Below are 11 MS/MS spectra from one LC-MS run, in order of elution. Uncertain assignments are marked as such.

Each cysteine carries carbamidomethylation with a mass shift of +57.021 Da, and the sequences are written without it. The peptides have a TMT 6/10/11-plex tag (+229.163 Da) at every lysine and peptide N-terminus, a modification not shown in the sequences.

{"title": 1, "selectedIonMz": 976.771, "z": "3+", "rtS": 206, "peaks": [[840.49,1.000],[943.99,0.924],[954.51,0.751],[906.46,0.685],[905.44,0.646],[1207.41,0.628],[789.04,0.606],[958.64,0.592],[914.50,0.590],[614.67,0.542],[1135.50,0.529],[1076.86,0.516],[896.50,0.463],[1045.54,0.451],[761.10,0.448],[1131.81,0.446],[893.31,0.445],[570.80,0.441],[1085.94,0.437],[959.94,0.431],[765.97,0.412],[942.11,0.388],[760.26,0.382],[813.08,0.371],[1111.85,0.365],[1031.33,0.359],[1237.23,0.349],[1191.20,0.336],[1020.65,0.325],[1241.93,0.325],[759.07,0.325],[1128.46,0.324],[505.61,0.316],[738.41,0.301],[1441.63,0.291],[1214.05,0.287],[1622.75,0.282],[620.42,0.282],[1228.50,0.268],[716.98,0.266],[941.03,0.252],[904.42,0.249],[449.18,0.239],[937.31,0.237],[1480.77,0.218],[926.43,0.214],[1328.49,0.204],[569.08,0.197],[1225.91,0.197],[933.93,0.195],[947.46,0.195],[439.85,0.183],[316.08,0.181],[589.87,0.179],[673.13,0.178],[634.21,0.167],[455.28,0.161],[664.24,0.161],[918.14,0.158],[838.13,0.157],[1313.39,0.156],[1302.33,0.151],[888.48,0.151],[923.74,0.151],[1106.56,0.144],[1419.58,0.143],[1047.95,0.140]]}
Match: unidentified
Neutral mass: 2927.291 Da

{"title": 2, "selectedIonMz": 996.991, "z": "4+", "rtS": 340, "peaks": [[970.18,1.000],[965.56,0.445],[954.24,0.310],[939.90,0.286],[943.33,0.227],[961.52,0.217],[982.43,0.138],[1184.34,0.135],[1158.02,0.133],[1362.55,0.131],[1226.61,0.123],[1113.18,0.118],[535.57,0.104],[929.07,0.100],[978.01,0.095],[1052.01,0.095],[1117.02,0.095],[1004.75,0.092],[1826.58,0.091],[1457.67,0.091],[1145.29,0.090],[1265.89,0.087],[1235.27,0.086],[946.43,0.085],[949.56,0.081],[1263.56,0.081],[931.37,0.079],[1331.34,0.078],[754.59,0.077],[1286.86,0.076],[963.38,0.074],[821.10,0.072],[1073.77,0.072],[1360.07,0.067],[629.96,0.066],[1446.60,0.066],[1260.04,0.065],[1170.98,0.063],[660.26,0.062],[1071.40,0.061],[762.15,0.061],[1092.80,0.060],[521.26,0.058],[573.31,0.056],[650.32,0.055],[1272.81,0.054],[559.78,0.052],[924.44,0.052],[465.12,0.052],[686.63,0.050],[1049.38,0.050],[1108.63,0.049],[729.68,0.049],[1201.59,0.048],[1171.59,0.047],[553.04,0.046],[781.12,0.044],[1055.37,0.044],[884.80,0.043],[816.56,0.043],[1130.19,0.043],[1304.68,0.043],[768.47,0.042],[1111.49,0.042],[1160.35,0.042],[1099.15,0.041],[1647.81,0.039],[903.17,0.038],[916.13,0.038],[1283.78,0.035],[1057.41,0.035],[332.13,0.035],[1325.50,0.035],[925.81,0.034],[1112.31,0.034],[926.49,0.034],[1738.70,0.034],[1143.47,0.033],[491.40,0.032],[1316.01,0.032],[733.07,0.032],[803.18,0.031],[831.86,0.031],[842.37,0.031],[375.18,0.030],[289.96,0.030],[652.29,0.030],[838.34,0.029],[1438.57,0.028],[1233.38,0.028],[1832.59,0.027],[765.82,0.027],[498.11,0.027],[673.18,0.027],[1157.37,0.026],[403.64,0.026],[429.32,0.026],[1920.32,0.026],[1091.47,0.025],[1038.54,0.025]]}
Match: not identified
Neutral mass: 3983.935 Da

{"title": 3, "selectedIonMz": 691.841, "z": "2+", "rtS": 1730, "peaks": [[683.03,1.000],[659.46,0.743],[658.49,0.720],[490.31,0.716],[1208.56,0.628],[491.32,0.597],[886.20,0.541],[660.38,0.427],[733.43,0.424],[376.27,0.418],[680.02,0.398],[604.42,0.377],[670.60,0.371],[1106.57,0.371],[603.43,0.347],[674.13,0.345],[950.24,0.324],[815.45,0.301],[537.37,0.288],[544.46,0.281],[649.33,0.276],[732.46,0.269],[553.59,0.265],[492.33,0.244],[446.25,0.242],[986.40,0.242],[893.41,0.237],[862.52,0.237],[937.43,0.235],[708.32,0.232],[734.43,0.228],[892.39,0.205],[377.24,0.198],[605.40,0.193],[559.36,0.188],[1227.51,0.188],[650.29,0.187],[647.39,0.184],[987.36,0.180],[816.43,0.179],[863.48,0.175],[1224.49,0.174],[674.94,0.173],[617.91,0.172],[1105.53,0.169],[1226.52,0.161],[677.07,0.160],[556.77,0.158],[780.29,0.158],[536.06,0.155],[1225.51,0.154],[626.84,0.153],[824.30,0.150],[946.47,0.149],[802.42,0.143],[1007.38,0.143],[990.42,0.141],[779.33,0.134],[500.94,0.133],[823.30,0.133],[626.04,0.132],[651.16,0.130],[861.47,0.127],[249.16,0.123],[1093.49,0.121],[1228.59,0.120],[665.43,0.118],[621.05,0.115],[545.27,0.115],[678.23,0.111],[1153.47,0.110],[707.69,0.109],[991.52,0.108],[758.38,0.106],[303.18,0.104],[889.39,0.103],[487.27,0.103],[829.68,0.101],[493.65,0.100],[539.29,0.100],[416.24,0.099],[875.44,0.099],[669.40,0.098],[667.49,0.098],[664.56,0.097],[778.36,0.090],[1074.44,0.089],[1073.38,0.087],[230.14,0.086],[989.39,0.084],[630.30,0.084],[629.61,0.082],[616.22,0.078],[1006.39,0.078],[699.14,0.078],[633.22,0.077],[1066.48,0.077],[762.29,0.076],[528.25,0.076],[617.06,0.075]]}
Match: SELENSGFDR
ID confidence: 0.90
Backbone bonds with an ion: 8 of 9 | Neutral mass: 1381.667 Da
Fragment ions:
prec-H2O(2+)	683.03
b9	1208.56
b2	446.25
y8	937.43
b3	559.36
y7	824.30
b7	946.47
b5	802.42
b8	1093.49
b6	889.39
y9	1066.48

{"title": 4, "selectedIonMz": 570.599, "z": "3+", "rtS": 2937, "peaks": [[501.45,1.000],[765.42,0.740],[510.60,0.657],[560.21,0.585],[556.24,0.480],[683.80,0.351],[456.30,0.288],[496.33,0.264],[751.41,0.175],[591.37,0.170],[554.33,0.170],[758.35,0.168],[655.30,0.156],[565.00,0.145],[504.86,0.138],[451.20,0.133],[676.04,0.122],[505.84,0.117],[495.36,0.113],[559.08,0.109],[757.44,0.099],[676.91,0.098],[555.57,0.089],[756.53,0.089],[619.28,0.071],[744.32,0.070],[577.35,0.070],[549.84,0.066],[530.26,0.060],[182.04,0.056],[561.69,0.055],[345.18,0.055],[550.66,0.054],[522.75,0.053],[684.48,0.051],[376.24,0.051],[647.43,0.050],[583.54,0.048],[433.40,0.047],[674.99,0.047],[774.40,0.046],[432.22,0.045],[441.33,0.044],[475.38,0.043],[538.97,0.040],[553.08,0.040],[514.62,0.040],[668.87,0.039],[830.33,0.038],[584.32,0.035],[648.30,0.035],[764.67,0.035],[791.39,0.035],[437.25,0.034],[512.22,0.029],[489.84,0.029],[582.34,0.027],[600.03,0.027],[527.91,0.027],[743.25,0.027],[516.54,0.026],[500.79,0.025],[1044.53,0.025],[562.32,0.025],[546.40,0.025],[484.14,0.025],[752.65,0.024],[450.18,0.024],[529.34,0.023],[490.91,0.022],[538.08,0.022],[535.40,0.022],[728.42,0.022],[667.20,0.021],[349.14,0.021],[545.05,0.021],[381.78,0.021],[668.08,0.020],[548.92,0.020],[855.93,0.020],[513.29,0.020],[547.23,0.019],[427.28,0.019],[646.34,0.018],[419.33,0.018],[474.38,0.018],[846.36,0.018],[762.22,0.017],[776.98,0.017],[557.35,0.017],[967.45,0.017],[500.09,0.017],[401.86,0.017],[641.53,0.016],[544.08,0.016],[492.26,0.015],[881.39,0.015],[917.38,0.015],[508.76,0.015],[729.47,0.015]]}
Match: no confident match
Neutral mass: 1708.775 Da

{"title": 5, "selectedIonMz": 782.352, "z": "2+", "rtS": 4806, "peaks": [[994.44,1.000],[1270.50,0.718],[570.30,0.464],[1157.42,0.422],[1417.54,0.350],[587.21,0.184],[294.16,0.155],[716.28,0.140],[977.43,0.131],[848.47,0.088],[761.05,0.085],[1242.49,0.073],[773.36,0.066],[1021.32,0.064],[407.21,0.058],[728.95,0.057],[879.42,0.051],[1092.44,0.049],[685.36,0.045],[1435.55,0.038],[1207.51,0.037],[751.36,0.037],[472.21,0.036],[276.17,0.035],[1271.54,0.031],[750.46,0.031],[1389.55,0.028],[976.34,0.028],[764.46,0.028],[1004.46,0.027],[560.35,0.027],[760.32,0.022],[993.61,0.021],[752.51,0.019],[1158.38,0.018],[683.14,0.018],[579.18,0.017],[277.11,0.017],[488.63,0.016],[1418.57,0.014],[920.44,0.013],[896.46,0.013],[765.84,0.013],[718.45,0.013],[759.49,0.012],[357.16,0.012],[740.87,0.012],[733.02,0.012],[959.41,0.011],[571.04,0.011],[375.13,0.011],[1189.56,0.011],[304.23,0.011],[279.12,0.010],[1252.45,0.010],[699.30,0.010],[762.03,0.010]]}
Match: not identified
Neutral mass: 1562.689 Da

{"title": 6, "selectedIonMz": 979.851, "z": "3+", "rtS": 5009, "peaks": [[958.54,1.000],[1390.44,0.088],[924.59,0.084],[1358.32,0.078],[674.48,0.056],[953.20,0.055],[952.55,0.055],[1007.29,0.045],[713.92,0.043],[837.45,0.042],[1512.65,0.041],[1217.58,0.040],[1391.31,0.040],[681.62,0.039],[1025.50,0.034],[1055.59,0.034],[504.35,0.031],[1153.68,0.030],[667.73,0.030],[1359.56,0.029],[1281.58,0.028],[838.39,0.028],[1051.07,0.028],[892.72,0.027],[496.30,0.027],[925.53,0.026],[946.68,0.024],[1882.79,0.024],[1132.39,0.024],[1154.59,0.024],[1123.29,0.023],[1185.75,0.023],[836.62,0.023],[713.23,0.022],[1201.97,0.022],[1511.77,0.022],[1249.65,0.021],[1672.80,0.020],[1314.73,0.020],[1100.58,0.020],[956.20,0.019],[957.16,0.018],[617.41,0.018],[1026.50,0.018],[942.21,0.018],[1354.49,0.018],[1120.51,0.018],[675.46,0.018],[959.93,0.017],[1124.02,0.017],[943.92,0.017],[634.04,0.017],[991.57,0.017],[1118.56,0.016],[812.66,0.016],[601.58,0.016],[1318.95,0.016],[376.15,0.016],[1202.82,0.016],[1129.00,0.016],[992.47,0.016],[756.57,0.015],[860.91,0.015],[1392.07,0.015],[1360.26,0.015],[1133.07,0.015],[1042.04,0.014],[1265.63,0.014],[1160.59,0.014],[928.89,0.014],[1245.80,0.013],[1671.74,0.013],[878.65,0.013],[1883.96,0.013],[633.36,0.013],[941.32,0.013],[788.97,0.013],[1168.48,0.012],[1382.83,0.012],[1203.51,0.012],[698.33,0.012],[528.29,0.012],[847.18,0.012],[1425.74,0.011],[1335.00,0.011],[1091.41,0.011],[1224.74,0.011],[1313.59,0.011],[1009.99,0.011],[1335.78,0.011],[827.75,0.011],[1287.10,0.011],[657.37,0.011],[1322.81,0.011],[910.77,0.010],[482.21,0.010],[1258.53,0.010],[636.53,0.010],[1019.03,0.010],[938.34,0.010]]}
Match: unassigned
Neutral mass: 2936.531 Da

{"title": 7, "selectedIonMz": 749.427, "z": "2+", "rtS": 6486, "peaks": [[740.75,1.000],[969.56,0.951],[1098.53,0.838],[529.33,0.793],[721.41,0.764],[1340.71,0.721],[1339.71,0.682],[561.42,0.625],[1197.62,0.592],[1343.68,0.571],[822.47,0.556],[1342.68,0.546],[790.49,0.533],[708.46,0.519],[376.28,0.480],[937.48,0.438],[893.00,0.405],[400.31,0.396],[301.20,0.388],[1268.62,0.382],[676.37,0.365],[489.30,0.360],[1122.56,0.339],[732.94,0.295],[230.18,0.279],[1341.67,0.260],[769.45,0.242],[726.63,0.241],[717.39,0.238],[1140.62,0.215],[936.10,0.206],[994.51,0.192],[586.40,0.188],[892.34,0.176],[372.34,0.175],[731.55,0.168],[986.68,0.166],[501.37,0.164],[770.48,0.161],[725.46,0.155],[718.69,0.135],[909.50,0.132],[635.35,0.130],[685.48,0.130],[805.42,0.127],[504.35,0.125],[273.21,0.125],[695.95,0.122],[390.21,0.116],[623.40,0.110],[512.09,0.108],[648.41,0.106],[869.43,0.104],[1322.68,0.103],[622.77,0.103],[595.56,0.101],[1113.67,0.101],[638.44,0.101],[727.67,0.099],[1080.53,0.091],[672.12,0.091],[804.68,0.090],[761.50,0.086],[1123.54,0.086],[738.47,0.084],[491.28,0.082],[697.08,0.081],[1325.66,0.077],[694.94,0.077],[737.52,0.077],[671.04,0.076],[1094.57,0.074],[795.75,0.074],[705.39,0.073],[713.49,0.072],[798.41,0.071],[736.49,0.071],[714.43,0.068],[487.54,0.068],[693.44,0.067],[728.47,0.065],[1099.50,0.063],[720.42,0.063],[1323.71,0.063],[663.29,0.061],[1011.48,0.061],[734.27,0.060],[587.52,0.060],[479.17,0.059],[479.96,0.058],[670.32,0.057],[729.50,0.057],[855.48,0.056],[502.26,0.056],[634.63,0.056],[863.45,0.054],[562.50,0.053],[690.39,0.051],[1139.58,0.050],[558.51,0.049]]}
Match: unknown
Neutral mass: 1496.839 Da

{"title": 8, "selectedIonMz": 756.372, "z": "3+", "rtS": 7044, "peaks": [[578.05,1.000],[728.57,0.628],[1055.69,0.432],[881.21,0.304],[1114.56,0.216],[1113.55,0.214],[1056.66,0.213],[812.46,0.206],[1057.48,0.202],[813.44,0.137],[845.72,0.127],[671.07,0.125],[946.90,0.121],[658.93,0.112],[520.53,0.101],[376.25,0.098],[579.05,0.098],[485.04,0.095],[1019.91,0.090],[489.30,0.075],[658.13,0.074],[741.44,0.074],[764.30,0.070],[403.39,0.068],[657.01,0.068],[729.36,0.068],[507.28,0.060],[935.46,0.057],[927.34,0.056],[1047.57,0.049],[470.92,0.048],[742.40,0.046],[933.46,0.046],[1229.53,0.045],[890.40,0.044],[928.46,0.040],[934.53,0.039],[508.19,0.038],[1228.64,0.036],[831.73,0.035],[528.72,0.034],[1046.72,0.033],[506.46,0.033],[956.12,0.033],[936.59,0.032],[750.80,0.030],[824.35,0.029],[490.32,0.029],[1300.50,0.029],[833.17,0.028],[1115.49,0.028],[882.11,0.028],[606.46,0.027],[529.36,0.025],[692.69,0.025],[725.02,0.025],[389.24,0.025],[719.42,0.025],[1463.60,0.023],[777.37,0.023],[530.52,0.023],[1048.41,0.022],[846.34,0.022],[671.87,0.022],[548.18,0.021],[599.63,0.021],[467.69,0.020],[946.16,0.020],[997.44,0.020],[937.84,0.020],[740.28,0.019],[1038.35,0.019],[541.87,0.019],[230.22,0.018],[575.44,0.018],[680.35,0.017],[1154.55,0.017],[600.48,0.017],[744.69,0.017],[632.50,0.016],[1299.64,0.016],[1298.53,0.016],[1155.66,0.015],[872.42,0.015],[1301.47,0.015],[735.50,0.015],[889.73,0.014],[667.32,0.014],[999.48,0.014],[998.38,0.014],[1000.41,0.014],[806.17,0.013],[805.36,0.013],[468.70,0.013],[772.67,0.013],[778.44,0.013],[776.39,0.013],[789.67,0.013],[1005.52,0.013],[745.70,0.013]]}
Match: unknown
Neutral mass: 2266.094 Da

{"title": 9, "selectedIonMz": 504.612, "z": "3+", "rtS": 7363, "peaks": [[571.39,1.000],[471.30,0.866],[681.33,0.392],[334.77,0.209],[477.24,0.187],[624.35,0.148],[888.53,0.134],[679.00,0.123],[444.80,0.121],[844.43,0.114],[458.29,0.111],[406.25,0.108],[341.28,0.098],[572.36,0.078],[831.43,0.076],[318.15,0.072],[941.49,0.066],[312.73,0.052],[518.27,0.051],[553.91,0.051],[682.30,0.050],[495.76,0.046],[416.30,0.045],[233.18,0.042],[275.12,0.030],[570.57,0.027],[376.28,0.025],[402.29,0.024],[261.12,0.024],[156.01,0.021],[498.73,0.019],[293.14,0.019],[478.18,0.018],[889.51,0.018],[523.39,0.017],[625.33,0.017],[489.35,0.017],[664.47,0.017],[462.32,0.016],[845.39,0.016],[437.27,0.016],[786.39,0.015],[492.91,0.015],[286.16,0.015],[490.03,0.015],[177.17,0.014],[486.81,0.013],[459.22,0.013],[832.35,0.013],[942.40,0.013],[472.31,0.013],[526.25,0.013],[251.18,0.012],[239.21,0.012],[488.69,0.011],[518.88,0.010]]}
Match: NNNRCFTK
ID confidence: 0.40
Neutral mass: 1510.814 Da
Fragment ions:
y2	477.24
y3	624.35
b5	888.53
b5(2+)	444.80
b2	458.29
y3(2+)	312.73
b6(2+)	518.27
y1	376.28
y2+i	478.18
b5+i	889.51
y3+i	625.33
b2+i	459.22

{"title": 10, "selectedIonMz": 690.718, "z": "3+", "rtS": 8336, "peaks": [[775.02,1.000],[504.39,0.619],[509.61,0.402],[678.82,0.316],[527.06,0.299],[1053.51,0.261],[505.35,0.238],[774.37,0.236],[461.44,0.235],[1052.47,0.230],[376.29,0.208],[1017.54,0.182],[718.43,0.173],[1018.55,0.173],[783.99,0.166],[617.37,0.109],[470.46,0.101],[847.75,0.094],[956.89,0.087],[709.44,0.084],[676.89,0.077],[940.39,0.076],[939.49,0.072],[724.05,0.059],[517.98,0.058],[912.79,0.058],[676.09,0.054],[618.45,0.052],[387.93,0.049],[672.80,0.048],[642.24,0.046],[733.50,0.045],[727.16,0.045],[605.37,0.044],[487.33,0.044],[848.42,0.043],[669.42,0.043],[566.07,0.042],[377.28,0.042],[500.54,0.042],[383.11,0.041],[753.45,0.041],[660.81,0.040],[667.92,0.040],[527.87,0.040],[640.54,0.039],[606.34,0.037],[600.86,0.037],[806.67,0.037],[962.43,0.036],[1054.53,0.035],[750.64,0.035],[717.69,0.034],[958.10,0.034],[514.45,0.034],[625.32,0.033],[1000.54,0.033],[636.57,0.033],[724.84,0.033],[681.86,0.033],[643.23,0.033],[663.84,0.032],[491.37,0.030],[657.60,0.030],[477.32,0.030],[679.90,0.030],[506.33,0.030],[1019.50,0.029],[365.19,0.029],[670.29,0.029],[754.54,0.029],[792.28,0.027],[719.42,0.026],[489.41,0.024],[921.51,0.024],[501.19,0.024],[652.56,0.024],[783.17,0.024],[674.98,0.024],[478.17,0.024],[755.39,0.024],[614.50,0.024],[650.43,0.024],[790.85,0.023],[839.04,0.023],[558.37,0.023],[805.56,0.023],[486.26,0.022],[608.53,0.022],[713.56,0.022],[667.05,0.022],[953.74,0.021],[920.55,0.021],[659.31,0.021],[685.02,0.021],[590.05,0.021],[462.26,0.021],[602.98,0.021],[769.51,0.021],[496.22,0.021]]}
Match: no reliable match
Neutral mass: 2069.132 Da

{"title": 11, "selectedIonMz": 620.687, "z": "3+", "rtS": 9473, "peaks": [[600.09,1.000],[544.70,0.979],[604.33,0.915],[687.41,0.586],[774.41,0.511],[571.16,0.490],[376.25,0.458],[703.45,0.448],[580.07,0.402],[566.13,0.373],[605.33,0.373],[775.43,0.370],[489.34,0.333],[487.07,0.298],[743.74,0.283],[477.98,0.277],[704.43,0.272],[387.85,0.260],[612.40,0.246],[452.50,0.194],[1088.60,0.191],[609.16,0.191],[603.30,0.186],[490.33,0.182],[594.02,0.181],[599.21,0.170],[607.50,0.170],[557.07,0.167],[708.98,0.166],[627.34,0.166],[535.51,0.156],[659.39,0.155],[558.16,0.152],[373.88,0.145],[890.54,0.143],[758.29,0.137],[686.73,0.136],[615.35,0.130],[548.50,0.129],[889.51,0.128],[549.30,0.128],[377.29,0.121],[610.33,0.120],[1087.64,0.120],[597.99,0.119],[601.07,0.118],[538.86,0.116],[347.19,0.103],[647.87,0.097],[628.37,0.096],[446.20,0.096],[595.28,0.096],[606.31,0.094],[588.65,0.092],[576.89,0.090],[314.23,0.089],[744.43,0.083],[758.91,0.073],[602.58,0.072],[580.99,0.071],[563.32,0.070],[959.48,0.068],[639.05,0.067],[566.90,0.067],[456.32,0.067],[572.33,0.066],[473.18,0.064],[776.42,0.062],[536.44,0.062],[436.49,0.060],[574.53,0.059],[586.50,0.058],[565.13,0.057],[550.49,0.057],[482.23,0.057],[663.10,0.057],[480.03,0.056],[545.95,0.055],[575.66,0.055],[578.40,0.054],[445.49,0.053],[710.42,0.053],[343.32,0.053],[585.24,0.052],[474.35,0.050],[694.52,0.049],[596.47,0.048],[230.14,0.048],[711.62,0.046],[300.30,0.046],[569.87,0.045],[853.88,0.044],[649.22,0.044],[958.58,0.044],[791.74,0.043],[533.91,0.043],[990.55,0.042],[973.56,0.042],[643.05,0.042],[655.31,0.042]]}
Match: no confident match
Neutral mass: 1859.039 Da

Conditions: The analysed material came from Homo sapiens. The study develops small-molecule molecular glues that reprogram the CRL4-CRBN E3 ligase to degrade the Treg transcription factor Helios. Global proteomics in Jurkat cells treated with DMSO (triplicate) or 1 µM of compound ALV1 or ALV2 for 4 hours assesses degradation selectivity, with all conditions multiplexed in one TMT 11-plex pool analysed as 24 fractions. Experimental condition: run type: fraction series; strain: Jurkat; material: cells; health: T-cell acute lymphoblastic leukemia cell line; time: 4 hours; tmt channels: vehicle (DMSO) x3, ALV1 1 µM, ALV2 1 µM; fraction: 2. The proteins had been digested by trypsin. Spectra were acquired by CID fragmentation; the instrument was Orbitrap Fusion Lumos. Fragment m/z values are accurate only to about 0.5.